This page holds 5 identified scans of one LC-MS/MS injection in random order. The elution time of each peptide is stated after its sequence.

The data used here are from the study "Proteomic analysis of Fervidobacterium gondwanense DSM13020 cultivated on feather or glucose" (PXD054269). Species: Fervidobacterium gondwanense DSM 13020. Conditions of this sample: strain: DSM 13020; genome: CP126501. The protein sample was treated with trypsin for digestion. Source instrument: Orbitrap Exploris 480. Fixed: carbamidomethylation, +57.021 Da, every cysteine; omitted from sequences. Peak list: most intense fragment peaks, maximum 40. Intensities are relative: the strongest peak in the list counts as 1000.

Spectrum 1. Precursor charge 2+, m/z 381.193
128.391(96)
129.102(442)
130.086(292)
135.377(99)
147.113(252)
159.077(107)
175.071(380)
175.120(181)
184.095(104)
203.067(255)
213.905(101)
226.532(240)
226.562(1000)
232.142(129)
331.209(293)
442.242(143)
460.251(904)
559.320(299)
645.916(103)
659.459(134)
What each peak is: 175.120 -> y1, 232.142 -> y2, 331.209 -> y3, 460.251 -> y4, 559.320 -> y5, 203.067 -> b2, 442.242 -> y4-H2O, 175.071 -> a2
Candidate: DSVEVGR [very high]
Retention time: 16.2 min

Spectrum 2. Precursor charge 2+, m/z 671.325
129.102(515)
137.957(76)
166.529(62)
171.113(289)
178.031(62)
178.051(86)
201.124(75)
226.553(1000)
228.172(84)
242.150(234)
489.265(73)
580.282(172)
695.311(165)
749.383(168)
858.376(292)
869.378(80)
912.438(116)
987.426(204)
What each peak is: 580.282 -> y5, 695.311 -> y6, 858.376 -> y7, 987.426 -> y8, 171.113 -> b2, 242.150 -> b3
Candidate: VAAIEYN(+0.98)GGQYR [very high]
Retention time: 39.8 min

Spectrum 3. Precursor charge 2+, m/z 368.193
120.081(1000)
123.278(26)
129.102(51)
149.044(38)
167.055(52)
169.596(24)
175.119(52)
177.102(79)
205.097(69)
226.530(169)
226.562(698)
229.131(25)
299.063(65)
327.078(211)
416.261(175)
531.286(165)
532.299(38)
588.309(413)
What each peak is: 175.119 -> y1, 416.261 -> y4, 531.286 -> y5, 588.309 -> y6, 205.097 -> b2, 229.131 -> y2-NH3, 177.102 -> a2, 120.081 -> immonium F
Candidate: FGDGIAR [very high]
Retention time: 24.8 min

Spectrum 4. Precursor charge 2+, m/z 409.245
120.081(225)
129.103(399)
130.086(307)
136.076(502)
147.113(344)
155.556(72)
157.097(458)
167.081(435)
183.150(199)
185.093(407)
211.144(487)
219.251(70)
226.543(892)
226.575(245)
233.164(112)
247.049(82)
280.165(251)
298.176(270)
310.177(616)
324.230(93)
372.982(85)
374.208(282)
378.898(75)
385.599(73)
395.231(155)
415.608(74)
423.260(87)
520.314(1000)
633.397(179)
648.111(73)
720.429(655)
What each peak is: 147.113 -> y1, 310.177 -> y2, 423.260 -> y3, 520.314 -> y4, 633.397 -> y5, 720.429 -> y6, 185.093 -> b2, 298.176 -> b3, 395.231 -> b4, 129.103 -> y1-H2O, 130.086 -> y1-NH3, 167.081 -> b2-H2O, 280.165 -> b3-H2O, 157.097 -> a2, 183.150 -> int(LP-CO), 211.144 -> int(LP), 324.230 -> int(LPL), 374.208 -> int(PLY), 136.076 -> immonium Y
Candidate: PSLPLYK [very high]
Retention time: 44.0 min

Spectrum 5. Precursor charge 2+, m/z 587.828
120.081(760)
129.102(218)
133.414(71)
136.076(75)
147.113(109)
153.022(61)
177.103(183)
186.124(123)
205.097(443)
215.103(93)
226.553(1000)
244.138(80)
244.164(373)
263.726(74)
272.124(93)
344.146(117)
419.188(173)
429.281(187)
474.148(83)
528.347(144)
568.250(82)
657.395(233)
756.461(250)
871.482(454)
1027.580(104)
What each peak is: 147.113 -> y1, 244.164 -> y2, 429.281 -> y4, 528.347 -> y5, 657.395 -> y6, 756.461 -> y7, 871.482 -> y8, 1027.580 -> y10, 205.097 -> b2, 419.188 -> b4, 129.102 -> y1-H2O, 177.103 -> a2, 186.124 -> int(GK), 215.103 -> int(VD), 272.124 -> int(GVD), 344.146 -> int(DVE), 120.081 -> immonium F
Candidate: FGVDVEVGKPK [very high]
Retention time: 60.0 min